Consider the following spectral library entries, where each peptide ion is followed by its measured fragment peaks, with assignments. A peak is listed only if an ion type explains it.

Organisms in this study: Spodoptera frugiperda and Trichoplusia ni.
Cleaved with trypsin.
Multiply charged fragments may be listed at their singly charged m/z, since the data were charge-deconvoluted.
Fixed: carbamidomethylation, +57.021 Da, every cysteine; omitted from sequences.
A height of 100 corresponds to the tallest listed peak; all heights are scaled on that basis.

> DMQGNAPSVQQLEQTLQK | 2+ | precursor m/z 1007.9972
219.079 10 a2
247.074 4 b2
258.146 5 y2-NH3
375.131 3 b3
489.301 4 y4
540.279 4 int(PSVQQ)
617.235 22 b6
617.352 3 y5
699.890 5 y12^2
746.409 12 y6
859.492 6 y7
987.552 10 y8
1097.599 4 y9-H2O
1115.612 9 y9
1214.683 3 y10
1301.707 4 y11
1398.760 100 y12
Confidence: 0.99

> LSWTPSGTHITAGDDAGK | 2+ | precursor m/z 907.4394
129.102 3 y1-H2O
130.087 1 y1-NH3
147.113 2 y1
159.092 37 imm. W
173.128 1 a2
186.124 2 y2-H2O
201.122 3 b2
204.134 10 y2
260.141 6 int(WT-CO)
274.119 3 int(SW)
275.171 11 y3
288.134 5 int(WT)
369.192 18 b3-H2O
390.201 3 y4
470.242 5 b4-H2O
488.251 6 b4
562.245 9 y6
593.305 8 int(PSGTHI)
705.836 3 y15-NH3^2
714.346 8 y15^2
716.323 2 y8-H2O
734.333 25 y8
847.416 8 y9
967.465 2 b9
984.474 8 y10
1085.524 2 y11
1229.575 15 y13
1308.620 19 y14-H2O
1326.633 100 y14
1427.675 14 y15
Confidence: 0.99

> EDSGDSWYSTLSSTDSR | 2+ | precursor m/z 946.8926
260.088 10 int(DSG)
262.151 38 y2
565.262 21 y5
573.182 8 b6-H2O
652.289 32 y6
765.366 9 y7
866.428 11 y8
953.456 98 y9
1116.511 100 y10
1302.600 13 y11
1389.642 11 y12
Confidence: 0.99

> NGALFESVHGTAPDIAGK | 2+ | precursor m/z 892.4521
129.103 19 y1-H2O
130.086 4 y1-NH3
147.113 18 y1
172.072 35 b2
186.125 7 y2-H2O
204.135 53 y2
213.088 11 int(PD)
215.115 10 a3
243.109 97 b3
275.172 51 y3
356.195 26 b4
388.256 25 y4
600.340 48 y6
671.369 21 y7
772.419 19 y8
829.441 65 y9
883.941 8 precursor-NH3^2
955.470 25 b9
966.507 100 y10
1095.507 7 b11-H2O
1113.532 23 b11
1152.592 33 y12
1167.528 6 b12-NH3
1184.579 27 b12
1263.622 6 b13-H2O
1281.649 26 y13
1396.642 10 b14
1428.723 68 y14
1541.784 8 y15
Confidence: 0.99